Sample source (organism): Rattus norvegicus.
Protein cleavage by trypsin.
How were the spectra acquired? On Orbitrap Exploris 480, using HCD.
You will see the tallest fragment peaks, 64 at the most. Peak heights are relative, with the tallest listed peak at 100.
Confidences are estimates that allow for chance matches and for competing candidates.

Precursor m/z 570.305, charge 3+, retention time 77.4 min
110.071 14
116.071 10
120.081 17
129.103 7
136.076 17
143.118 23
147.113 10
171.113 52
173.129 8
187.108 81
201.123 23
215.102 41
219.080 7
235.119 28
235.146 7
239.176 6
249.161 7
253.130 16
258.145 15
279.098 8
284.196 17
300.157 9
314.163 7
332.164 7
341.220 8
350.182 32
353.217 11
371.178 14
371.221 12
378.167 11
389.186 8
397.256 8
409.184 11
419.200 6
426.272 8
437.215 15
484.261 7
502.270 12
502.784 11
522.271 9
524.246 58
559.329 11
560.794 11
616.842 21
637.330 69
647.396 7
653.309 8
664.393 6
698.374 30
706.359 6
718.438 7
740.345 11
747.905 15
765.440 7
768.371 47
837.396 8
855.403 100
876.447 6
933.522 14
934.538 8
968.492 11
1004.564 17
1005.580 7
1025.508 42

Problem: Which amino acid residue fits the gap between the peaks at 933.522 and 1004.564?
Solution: The peaks are 71.042 apart, matching alanine (A) with residue mass 71.037.

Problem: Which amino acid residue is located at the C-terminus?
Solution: Lysine (K)

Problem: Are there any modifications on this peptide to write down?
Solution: No, none to report.

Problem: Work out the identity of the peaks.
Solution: 147.113 is y1 +K | 397.256 is y3 +HL | 647.396 is y5 +HL | 718.438 is y6 +A | 933.522 is y8 +SQ | 1004.564 is y9 +A | 502.784 is y9++ | 559.329 is y10++ +I | 616.842 is y11++ +D | 698.374 is y12++ +Y | 747.905 is y13++ +V | 215.102 is b2 +DV | 129.103 is y1-H2O | 187.108 is a2 | 300.157 is internal DIA | 378.167 is internal VYD | 110.071 is immonium H | 136.076 is immonium Y

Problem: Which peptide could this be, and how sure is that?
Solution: DVVYDIASQAHLHLK
ID confidence: confident, 99%

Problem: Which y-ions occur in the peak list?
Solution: y1, y3, y5, y6, y8, y9, y10, y11, y12 and y13.

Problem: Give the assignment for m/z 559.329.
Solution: Identity of m/z 559.329: y10++ - the last 10 residues (IASQAHLHLK), charge 2+.

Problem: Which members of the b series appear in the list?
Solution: b2.